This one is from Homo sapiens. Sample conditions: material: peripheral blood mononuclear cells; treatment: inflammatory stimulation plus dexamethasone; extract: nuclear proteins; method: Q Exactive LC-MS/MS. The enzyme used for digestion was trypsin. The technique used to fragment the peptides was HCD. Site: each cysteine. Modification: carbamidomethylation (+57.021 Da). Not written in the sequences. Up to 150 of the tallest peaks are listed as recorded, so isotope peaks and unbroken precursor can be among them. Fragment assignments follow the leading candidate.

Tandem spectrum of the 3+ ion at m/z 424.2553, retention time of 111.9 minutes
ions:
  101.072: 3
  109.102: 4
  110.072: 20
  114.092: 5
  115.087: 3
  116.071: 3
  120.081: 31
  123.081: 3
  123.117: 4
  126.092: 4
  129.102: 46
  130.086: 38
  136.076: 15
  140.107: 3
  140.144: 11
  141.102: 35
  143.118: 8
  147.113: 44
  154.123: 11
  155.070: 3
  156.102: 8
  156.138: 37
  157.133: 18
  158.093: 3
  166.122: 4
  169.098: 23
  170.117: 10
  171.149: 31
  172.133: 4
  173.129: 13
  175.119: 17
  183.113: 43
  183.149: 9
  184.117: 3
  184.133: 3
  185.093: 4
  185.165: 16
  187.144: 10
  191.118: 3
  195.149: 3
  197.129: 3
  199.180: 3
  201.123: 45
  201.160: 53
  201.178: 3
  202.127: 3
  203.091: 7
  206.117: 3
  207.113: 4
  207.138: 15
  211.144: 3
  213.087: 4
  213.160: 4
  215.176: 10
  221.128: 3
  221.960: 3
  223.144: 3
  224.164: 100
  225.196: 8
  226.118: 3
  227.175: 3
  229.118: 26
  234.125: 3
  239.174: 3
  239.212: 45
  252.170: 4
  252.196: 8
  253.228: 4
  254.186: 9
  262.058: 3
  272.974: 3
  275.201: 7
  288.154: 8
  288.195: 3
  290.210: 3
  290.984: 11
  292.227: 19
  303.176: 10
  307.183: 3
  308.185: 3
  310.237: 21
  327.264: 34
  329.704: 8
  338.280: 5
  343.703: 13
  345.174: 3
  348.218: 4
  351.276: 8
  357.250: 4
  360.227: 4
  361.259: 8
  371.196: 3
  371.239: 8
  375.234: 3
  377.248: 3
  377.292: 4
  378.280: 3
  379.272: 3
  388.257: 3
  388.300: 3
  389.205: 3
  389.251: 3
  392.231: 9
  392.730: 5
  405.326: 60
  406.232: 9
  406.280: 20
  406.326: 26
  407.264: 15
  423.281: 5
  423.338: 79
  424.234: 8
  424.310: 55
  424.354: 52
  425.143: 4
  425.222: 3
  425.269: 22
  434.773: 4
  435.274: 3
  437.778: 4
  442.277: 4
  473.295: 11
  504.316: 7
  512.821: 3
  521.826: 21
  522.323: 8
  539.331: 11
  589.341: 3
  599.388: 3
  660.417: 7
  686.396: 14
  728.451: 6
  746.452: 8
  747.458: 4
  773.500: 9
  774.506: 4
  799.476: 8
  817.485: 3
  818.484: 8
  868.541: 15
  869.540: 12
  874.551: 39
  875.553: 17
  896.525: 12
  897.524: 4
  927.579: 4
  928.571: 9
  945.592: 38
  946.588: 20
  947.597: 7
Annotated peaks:
ion	m/z
y1-H2O	129.102
a2	201.123
y1	147.113
y7	874.551
y1-NH3	130.086
y8	945.592
imm(F)	120.081
b2	229.118
y9^2	521.826
y8 isotope	946.588
y7 isotope	875.553
PATLRF internal	686.396
y8^2	473.295
PATLR internal	539.331
y8-NH3	928.571
y6	773.500
y9^2 isotope	522.323
TLR internal	371.239
y4	504.316
y5	660.417
y8 2nd isotope	947.597
y6 isotope	774.506
y9^3	348.218
y8-H2O	927.579
y3	357.250
ATLR internal	442.277
y7^2	437.778
y9-H2O^2	512.821
a2 isotope	202.127
Candidates:
1. LDPATLRFPLK - 0.99
Theoretical neutral mass: 1269.7445 Da; Bond coverage: 8 of 10; Protein match: Mediator of RNA polymerase II transcription subunit 23 (MED23, Q9ULK4); Precursor neutral mass: 1269.744 Da